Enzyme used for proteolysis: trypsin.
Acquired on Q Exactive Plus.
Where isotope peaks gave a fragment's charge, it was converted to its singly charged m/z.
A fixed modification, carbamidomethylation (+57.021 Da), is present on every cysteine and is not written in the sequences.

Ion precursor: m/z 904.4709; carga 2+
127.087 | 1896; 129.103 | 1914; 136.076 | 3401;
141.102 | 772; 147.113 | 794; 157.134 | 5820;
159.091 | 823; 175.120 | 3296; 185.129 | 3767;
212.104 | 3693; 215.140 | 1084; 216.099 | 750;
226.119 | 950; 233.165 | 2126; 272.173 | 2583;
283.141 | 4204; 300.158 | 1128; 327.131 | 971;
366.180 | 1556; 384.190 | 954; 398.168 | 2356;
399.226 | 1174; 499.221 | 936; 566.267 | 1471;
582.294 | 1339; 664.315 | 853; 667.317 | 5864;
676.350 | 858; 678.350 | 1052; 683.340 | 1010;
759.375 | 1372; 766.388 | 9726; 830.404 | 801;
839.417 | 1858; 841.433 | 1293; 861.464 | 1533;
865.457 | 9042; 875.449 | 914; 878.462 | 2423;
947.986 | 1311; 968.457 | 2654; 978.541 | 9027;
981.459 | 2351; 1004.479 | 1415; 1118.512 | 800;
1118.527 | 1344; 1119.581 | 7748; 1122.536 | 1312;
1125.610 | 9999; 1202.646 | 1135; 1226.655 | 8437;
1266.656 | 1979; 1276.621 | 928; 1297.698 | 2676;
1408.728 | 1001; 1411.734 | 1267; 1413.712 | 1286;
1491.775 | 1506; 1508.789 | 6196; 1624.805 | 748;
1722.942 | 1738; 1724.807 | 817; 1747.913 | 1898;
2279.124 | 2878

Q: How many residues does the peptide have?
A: 16 residues in total.

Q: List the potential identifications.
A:
#1 AIDPNATFLVVTNNYR (high)

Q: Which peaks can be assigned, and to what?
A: [(175.120, "y(1)+"), (566.267, "y(4)+"), (667.317, "y(5)+"), (766.388, "y(6)+"), (865.457, "y(7)+"), (978.541, "y(8)+"), (1125.610, "y(9)+"), (1226.655, "y(10)+"), (1297.698, "y(11)+"), (1411.734, "y(12)+"), (1508.789, "y(13)+"), (185.129, "b(2)+"), (300.158, "b(3)+"), (582.294, "b(6)+"), (683.340, "b(7)+"), (830.404, "b(8)+"), (1491.775, "y(13)-NH3+"), (157.134, "a(2)+"), (212.104, "int PN"), (216.099, "int TN"), (283.141, "int PNA"), (327.131, "int DPN"), (384.190, "int PNAT"), (398.168, "int DPNA"), (136.076, "immonium Y")]

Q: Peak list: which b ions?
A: b2, b3, b6, b7 and b8.

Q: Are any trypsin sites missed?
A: Zero missed sites.